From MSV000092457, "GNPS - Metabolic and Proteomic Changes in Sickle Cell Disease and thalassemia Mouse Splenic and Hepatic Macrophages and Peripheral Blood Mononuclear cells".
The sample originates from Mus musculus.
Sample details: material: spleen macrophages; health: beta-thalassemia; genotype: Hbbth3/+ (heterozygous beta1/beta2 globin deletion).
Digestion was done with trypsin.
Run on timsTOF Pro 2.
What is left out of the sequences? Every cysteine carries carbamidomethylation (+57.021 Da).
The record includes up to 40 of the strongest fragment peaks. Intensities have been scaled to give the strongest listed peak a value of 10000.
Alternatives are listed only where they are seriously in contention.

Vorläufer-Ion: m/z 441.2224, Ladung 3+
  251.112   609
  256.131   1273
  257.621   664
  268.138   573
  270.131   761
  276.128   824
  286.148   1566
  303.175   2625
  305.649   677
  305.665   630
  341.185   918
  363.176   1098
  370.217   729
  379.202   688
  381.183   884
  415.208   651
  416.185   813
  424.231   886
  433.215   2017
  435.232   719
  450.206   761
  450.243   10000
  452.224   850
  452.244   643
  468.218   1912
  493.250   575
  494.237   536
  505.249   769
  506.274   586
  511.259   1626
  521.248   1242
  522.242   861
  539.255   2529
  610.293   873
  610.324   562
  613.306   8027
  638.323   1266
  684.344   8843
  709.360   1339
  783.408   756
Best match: DKHSAVAYFQR [99%]
Formula: C59H88N18O17; Backbone bonds with an ion: 7 of 10; Protein's organism: Mus musculus; Precursor neutral mass: 1320.645 Da
Annotation: 303.175 -> y2, 450.243 -> y3, 613.306 -> y4, 684.344 -> y5, 783.408 -> y6, 381.183 -> b3, 468.218 -> b4, 539.255 -> b5, 270.131 -> b5^2, 638.323 -> b6, 709.360 -> b7, 286.148 -> y2-NH3, 433.215 -> y3-NH3, 363.176 -> b3-H2O, 450.206 -> b4-H2O, 521.248 -> b5-H2O, 511.259 -> a5, 610.324 -> a6, 424.231 -> KHSA internal